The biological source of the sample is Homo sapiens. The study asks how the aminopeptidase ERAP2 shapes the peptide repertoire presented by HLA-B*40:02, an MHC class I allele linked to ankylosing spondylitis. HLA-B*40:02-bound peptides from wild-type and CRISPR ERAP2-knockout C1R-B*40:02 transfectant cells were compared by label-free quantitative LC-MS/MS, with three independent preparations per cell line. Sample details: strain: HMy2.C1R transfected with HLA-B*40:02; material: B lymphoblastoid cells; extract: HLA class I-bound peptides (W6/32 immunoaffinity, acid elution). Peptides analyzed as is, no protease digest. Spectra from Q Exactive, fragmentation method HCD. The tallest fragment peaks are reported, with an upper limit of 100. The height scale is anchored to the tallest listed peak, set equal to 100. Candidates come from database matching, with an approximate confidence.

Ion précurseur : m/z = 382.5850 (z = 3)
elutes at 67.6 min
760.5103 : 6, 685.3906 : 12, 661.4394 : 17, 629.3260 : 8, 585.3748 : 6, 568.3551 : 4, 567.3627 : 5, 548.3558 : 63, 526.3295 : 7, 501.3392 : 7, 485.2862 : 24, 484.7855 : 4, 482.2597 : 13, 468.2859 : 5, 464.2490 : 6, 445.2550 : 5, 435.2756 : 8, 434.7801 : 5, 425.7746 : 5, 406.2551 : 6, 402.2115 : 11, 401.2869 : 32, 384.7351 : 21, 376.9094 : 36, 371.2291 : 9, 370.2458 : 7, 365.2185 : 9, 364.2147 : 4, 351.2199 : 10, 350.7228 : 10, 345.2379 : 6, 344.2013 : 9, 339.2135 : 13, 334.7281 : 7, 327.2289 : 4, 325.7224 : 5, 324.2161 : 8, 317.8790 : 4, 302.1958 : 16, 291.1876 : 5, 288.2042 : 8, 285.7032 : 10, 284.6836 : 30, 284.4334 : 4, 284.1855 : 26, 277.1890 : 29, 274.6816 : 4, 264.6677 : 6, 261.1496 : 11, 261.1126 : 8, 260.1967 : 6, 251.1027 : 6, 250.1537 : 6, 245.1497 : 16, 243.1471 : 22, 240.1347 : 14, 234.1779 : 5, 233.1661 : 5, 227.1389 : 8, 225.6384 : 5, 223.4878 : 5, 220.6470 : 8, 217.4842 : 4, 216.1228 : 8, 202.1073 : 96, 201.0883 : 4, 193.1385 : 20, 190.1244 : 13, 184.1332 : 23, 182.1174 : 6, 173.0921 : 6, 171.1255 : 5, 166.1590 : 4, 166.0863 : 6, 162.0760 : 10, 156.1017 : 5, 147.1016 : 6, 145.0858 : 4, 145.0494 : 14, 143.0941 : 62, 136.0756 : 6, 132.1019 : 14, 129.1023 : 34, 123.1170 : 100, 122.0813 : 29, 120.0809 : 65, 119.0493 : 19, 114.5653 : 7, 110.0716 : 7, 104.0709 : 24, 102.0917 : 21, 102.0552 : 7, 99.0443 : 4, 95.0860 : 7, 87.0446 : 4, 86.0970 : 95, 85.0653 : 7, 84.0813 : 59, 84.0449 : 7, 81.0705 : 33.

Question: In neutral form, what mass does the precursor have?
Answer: It is 1144.733 Da, since (m/z − 1.00728) × 3 gives that value.

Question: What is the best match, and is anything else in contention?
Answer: KEKVLFLRL
Match confidence: very strong

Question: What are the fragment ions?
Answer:
84.0449,imm(E-H2O)
84.0813,imm(K-NH3)
86.0970,imm(L/I)
102.0552,imm(E)
120.0809,imm(F)
132.1019,y1
240.1347,b2-H2O
274.6816,y4^2
288.2042,y2
291.1876,b5-NH3^2
376.9094,parent-NH3^3
401.2869,y3
468.2859,b4-NH3
548.3558,y4
661.4394,y5
760.5103,y6

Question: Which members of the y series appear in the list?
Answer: y1, y2, y3, y4, y5 and y6.